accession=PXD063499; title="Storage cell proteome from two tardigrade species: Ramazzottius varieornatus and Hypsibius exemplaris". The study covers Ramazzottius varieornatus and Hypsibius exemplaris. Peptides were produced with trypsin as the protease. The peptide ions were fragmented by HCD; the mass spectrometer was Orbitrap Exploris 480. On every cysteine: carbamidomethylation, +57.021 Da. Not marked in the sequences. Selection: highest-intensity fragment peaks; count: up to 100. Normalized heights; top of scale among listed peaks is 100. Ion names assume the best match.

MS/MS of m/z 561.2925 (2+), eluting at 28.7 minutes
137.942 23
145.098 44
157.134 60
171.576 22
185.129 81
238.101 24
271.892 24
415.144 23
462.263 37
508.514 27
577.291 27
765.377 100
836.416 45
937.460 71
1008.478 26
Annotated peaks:
y4	462.26
y5 +D	577.29
y7 +ST	765.38
y8 +A	836.42
y9 +T	937.46
y10 +A	1008.48
b2 +LA	185.13
a2	157.13
Candidates, best first: {"LATASTDSTVR": "confident, 99%"}
Mods: none | Molecular formula: C45H80N14O19 | Mass error: -1.8 ppm | Matched intensity: 71% | Cleavages seen: 6 of 10 | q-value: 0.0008 | From protein: WD repeat-containing protein 61 (BV898_08092, A0A1W0WRG8) | Protein positions: 247-257 | Neutral mass: 1120.570 Da | Stretches of unproven order: S5-T6, S8-R11